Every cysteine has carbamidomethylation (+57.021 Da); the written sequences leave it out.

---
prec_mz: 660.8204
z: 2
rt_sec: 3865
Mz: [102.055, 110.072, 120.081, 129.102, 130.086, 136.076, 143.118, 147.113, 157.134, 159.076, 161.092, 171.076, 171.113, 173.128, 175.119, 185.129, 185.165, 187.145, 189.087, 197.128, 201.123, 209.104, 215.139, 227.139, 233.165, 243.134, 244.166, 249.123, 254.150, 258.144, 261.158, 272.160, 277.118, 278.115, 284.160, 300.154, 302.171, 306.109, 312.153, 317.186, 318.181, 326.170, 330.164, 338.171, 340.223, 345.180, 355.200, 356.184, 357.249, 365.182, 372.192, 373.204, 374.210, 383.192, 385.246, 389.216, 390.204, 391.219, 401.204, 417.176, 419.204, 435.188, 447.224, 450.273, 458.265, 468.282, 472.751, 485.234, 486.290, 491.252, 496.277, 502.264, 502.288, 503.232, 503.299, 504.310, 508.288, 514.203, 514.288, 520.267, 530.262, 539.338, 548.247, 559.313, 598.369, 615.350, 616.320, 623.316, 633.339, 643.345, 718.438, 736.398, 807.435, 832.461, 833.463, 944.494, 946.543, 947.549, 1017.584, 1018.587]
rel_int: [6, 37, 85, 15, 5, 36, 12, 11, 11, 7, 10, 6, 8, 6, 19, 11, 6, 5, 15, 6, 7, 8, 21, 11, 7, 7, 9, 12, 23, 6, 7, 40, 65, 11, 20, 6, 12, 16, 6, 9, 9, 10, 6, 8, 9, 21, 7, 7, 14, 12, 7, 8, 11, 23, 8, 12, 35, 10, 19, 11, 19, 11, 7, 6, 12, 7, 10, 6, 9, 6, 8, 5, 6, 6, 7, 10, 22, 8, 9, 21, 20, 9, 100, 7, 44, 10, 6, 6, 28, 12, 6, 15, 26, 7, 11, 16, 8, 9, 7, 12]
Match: (fo)-NYAHALDGLYR
Probability: 65%
Assignments: 110.072 immonium H, 136.076 immonium Y, 175.119 y1, 278.115 a2, 306.109 b2, 472.751 y8^2, 508.288 y4, 514.203 b4, 623.316 y5, 736.398 y6, 807.435 y7, 944.494 y8

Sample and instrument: Derived from Homo sapiens. The sample: strain: VCaP; material: prostate cancer cell line. The protein sample was treated with trypsin for digestion. Acquisition: HCD on Q Exactive Plus.